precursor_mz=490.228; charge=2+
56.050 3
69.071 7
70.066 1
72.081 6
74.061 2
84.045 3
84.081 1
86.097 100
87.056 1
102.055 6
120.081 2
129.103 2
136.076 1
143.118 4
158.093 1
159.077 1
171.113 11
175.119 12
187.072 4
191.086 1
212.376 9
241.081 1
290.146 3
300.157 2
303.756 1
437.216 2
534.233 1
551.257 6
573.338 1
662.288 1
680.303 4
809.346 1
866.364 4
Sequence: IGEENFDR
ID confidence: firm
Molecular formula: C41H62N12O16
Calculated monoisotopic mass: 978.4407 Da
Cleavages seen: 7 of 7
Protein: HPr kinase/phosphorylase (hprK, A0A3F3H8E9)
Residues: 240-247
Organism: Fructobacillus tropaeoli
Precursor neutral mass: 978.441 Da
Order taken from the database: none
Assignments:
immonium E-H2O: 84.045
immonium L/I: 86.097
immonium N: 87.056
immonium E: 102.055
immonium F: 120.081
a2+: 143.118
y1-NH3+: 158.093
internal-GE-CO: 159.077
b2+: 171.113
y1+: 175.119
internal-GE: 187.072
y2+: 290.146
b3+: 300.157
y3+: 437.216
y4-NH3+: 534.233
y4+: 551.257
y5-H2O+: 662.288
y5+: 680.303
y6+: 809.346
y7+: 866.364

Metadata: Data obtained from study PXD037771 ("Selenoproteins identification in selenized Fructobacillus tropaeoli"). Source organism: Fructobacillus tropaeoli. Cell-free extract separated by SEC (Superdex 200) with ICP-MS detection of Se; main peak collected, reduced (DTT), alkylated (iodoacetamide), trypsin digested on filter; nanoLC C18 90 min gradient, Q Exactive HF MS/MS. The sample: strain: CRL 2034; material: cell-free extract; medium: MRSf; time: 24 h growth; extract: size-exclusion chromatography selenium peak fraction, trypsin digest. Digestion of the proteins employed trypsin. Fragmentation was carried out by HCD, with Q Exactive HF as the instrument.